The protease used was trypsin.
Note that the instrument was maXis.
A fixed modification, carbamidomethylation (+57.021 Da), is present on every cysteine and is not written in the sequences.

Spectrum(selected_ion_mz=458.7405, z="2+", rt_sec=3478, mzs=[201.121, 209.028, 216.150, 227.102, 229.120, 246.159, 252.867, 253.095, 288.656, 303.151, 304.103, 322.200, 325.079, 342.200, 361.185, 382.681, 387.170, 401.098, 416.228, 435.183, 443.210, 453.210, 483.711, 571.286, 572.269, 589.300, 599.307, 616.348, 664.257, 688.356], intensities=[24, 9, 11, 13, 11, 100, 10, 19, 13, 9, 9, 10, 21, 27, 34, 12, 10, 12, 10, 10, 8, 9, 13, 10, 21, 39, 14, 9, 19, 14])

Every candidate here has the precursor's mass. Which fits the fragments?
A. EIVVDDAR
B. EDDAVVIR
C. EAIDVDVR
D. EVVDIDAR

Selected: D, EVVDIDAR. The b and y ion matches total 3 for A, 0 for B, 0 for C and 6 for D.

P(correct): 0.99
Fragment ions: 246.159 is y2 | 361.185 is y3 | 589.300 is y5 | 688.356 is y6 | 229.120 is b2 | 443.210 is b4 | 571.286 is y5-H2O | 572.269 is y5-NH3 | 201.121 is a2